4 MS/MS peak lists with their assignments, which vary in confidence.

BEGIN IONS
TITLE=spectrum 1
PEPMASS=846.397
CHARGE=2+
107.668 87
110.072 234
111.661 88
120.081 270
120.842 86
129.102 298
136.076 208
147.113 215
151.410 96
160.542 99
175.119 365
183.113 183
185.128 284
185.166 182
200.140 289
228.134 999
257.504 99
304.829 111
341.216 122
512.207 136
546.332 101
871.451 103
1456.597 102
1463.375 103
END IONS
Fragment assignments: no assignments
Call: unidentified

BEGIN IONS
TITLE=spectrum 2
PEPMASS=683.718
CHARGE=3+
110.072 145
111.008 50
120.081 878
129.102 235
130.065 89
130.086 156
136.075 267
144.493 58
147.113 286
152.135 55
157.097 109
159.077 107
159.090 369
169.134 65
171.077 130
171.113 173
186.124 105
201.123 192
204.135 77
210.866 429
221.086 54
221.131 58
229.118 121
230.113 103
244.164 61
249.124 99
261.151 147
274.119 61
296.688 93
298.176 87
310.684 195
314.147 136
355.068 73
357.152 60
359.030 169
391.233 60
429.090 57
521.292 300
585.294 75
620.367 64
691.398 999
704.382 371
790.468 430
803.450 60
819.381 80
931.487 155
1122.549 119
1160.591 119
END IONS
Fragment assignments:
147.113: y1 +K
391.233: y3 +ML
704.382: y6 +GQQ
803.450: y7 +V
931.487: y9 +GA
1160.591: y12 +GAT
521.292: b5
261.151: b5 2+
620.367: b6 +V
310.684: b6 2+
691.398: b7 +A
790.468: b8 +V
129.102: y1-H2O
130.086: y1-NH3
157.097: int. VG
159.077: int. TG
171.113: int. GL
230.113: int. GAT
314.147: int. GQQ
110.072: H immonium
Call: GRGLHVAVVGATGAVGQQMLK
Chance of being right: 99%
Runners-up: nothing close

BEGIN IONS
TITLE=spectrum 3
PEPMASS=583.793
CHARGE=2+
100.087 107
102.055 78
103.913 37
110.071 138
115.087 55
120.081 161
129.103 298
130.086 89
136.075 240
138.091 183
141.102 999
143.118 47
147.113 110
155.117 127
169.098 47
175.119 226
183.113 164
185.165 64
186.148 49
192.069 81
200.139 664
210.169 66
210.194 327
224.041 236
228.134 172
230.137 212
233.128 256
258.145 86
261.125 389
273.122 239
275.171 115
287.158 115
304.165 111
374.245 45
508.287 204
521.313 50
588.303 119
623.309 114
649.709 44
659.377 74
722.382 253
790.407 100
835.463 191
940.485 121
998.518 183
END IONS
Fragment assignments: no assignments
Call: unassigned

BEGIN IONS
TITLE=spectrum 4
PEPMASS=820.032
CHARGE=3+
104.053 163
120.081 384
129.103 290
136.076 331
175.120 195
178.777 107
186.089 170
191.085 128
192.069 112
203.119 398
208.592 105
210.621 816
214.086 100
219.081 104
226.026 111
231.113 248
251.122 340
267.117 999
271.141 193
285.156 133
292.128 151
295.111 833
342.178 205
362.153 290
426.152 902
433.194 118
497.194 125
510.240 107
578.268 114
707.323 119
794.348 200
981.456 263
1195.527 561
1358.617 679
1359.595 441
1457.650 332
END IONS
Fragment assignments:
175.120: y1 +R
578.268: y5
707.323: y6 +E
794.348: y7 +S
1195.527: y11
1358.617: y12 +Y
1457.650: y13 +V
981.456: y18 2+
295.111: b2 +M(ox)F
426.152: b3 +M
497.194: b4 +A
510.240: y9-H2O 2+
231.113: b2-CH4SO
362.153: b3-CH4SO
433.194: b4-CH4SO
267.117: a2
186.089: int. NA
271.141: int. GVN
285.156: int. VNA
292.128: int. AYG
342.178: int. GVNA
104.053: M immonium
120.081: F immonium
136.076: Y immonium
Call: M(ox)FMAYGVNAVYGTDKSESAMNR
Chance of being right: 90%
Runners-up: nothing close

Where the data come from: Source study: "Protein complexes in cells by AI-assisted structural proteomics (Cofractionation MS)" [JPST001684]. The sample is from Bacillus subtilis subsp. subtilis str. 168. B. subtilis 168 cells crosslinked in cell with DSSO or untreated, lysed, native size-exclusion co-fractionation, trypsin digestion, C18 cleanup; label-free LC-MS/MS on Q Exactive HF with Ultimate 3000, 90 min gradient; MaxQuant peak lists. Protein cleavage by trypsin.